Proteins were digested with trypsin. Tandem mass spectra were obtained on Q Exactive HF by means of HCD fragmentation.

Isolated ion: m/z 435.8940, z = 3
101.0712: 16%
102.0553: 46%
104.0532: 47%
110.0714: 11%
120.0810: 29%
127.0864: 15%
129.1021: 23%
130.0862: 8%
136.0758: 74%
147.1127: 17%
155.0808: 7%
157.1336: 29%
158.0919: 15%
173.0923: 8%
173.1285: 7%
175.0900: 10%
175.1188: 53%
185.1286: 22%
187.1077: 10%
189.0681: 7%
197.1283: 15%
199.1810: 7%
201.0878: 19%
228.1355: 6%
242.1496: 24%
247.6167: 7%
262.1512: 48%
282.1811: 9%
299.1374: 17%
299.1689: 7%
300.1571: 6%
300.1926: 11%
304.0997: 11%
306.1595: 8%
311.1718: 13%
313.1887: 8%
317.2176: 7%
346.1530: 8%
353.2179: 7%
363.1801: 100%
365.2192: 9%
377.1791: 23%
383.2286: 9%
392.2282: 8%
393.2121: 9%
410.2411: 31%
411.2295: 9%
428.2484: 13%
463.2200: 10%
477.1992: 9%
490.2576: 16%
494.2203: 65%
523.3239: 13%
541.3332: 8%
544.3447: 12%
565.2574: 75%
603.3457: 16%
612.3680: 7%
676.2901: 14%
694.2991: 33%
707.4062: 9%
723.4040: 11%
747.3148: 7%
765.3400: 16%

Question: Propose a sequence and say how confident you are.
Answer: QLSVLAEAMGMR, 0.99

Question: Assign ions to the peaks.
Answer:
a1: 101.0712
immonium E: 102.0553
immonium M: 104.0532
y1-NH3: 158.0919
internal-AE-CO: 173.0923
y1: 175.1188
internal-SV: 187.1077
internal-MG: 189.0681
internal-AE: 201.0878
b2: 242.1496
y4^2+: 247.6167
internal-LSV-H2O: 282.1811
internal-LSV: 300.1926
y2: 306.1595
b3-H2O: 311.1718
y3-NH3: 346.1530
y3: 363.1801
b4-H2O: 410.2411
b4: 428.2484
y4: 494.2203
b5-H2O: 523.3239
b5: 541.3332
y5: 565.2574
b6: 612.3680
y6-H2O: 676.2901
y6: 694.2991
b7-H2O: 723.4040
y7: 765.3400
Probable co-eluting peptide: ALYDLQLIDSR, charge 3, m/z 436.24; its peaks: b2 185.1286, y2 262.1512, y3 377.1791, b4 463.2200, y4 490.2576, y5 603.3457